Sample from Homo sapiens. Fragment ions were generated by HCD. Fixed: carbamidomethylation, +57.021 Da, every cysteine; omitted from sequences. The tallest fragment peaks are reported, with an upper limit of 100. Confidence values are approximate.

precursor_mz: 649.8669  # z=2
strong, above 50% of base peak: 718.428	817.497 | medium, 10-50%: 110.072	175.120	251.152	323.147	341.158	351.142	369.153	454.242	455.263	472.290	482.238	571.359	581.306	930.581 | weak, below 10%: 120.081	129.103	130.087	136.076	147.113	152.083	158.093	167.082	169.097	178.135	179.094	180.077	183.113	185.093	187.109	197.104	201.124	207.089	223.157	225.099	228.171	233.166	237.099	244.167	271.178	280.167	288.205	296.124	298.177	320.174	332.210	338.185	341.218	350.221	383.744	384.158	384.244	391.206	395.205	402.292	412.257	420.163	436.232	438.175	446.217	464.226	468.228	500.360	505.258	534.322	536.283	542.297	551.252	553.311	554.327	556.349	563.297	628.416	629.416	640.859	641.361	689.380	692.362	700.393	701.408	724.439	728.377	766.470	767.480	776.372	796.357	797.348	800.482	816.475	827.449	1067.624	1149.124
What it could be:
1. SGSHLVFVPSLR, confident, 99%
PTMs: none | Monoisotopic mass: 1297.7143 Da | Precursor mass error: +3.8 ppm | Backbone bonds with an ion: 8 of 11 | Source protein: DNA polymerase alpha subunit B (POLA2, Q14181) | Protein's organism: Homo sapiens | Precursor neutral mass: 1297.719 Da | Order not shown by the fragments: S1-S3, P9-S10
Interpreted peaks:
110.072: imm. H
120.081: imm. F
158.093: y1-NH3
167.082: PS-H2O internal
175.120: y1
183.113: SL-H2O internal
185.093: PS internal
197.104: SH-CO internal
201.124: SL internal
207.089: SH-H2O internal
223.157: HL-CO internal
225.099: SH internal
251.152: HL internal
271.178: y2-NH3
280.167: PSL-H2O internal
288.205: y2
298.177: PSL internal
320.174: SHL-H2O internal
338.185: SHL internal
341.158: a4
350.221: HLV internal
351.142: b4-H2O
369.153: b4
395.205: GSHL internal
454.242: a5
455.263: y4-NH3
464.226: b5-H2O
472.290: y4
482.238: b5
534.322: y9^2
553.311: a6
554.327: y5-NH3
563.297: b6-H2O
571.359: y5
581.306: b6
640.859: prec-H2O^2
641.361: prec-H2O^2 isotope
718.428: y6
728.377: b7
817.497: y7
827.449: b8
930.581: y8